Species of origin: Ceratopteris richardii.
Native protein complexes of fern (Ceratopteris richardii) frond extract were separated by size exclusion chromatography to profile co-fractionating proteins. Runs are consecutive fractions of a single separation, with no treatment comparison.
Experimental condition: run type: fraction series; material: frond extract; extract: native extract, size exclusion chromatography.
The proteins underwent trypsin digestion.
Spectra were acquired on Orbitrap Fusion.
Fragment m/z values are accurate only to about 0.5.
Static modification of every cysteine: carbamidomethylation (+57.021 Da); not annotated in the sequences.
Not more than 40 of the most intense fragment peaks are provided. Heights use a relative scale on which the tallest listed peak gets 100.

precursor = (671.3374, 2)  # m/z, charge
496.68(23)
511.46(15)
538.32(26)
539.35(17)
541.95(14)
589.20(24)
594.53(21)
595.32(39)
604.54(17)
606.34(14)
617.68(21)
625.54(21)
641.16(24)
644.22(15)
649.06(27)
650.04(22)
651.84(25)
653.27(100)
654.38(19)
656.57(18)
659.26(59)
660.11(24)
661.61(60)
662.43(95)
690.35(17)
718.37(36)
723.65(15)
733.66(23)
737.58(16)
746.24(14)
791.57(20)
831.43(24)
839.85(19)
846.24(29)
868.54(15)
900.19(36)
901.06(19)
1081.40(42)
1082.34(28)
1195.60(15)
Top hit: FLSYIEDVEAR
Confidence in the match: 0.99
PTMs: none
Formula: C61H92N14O20
Theoretical neutral mass: 1340.6612 Da
Precursor mass error: -0.7 ppm
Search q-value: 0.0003
Source protein: Thioredoxin domain-containing protein (KP509_02G025300, A0A8T2VFE3)
Order not fixed by the main ion series: F1-L2, S3-Y4, V8-R11
Assignments:
496.68(23) <unassigned>
511.46(15) <b4>
538.32(26) <unassigned>
539.35(17) <unassigned>
541.95(14) <unassigned>
589.20(24) <y5>
594.53(21) <unassigned>
595.32(39) <unassigned>
604.54(17) <unassigned>
606.34(14) <b5-H2O>
617.68(21) <unassigned>
625.54(21) <unassigned>
641.16(24) <unassigned>
644.22(15) <unassigned>
649.06(27) <unassigned>
650.04(22) <unassigned>
651.84(25) <unassigned>
653.27(100) <unassigned>
654.38(19) <unassigned>
656.57(18) <unassigned>
659.26(59) <unassigned>
660.11(24) <unassigned>
661.61(60) <unassigned>
662.43(95) <precursor-H2O 2+>
690.35(17) <unassigned>
718.37(36) <y6>
723.65(15) <unassigned>
733.66(23) <unassigned>
737.58(16) <unassigned>
746.24(14) <unassigned>
791.57(20) <unassigned>
831.43(24) <y7>
839.85(19) <unassigned>
846.24(29) <unassigned>
868.54(15) <b7>
900.19(36) <unassigned>
901.06(19) <unassigned>
1081.40(42) <y9>
1082.34(28) <y9 isotope>
1195.60(15) <unassigned>